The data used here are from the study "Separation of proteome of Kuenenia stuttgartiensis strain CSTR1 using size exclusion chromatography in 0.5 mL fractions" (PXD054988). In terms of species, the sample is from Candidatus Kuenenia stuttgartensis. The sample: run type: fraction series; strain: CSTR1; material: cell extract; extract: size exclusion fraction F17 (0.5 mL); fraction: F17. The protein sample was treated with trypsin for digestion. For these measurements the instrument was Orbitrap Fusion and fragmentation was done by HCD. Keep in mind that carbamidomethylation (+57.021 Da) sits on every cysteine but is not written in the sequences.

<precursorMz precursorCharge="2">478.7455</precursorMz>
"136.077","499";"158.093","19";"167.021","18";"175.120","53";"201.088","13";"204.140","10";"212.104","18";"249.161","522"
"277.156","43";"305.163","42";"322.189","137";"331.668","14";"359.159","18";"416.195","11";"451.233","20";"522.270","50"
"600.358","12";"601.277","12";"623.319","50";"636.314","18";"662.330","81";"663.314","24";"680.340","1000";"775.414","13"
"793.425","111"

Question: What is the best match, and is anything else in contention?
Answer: YIGTAEFR, probability 0.99

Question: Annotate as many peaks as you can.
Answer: imm. Y 136.077; y1-NH3 158.093; y1 175.120; internal AE 201.088; a2 249.161; b2 277.156; y2-NH3 305.163; y2 322.189; y6-H2O++ 331.668; internal GTAE 359.159; y3 451.233; y4 522.270; y5 623.319; y6-H2O 662.330; y6-NH3 663.314; y6 680.340; y7-H2O 775.414; y7 793.425

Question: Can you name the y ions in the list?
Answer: y1, y2, y3, y4, y5, y6 and y7.

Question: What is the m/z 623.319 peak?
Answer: m/z 623.319 is labelled y5, which refers to the last 5 residues (TAEFR), charge 1+.

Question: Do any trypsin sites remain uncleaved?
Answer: None.